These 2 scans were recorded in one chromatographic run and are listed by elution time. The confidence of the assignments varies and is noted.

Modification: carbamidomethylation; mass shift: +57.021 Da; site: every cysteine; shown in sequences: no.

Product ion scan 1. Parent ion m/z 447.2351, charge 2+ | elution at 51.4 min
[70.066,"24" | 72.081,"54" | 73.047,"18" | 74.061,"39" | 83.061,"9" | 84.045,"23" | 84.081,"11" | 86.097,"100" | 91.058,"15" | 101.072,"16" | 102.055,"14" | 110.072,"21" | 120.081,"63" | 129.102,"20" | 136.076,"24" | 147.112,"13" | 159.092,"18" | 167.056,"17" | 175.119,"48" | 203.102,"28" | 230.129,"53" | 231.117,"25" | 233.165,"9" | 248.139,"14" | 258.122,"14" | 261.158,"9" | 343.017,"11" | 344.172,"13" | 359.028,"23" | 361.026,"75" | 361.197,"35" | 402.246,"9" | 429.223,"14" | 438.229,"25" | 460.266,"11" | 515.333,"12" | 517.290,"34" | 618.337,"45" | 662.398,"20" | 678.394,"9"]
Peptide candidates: no peptide assigned

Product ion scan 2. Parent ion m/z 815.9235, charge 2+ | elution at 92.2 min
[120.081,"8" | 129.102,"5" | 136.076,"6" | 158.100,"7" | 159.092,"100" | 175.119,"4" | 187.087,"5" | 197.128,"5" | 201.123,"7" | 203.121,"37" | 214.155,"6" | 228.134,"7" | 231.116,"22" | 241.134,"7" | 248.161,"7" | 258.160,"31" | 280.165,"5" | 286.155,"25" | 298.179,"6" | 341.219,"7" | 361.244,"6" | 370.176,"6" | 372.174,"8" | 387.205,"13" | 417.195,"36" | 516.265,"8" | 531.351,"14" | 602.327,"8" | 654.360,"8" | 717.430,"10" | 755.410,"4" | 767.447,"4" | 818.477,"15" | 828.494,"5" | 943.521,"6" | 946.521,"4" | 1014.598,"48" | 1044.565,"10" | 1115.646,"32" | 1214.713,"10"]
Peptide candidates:
- IDMNLTDLLGELQR [80%]
- another sequence or form [20%]
Assigned peaks:
y1 175.119
y5 602.327
y7 828.494
y8 943.521
y9 1044.565
y2-NH3 286.155
a2 201.123

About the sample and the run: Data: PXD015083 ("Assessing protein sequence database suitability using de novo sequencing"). Sample details: organism: Leucoraja erinacea (little skate); material: ampullae of Lorenzini hydrogel; extract: tryptic digest, MCX solid phase extraction. Protein digestion was performed with trypsin. Fragmentation used: HCD.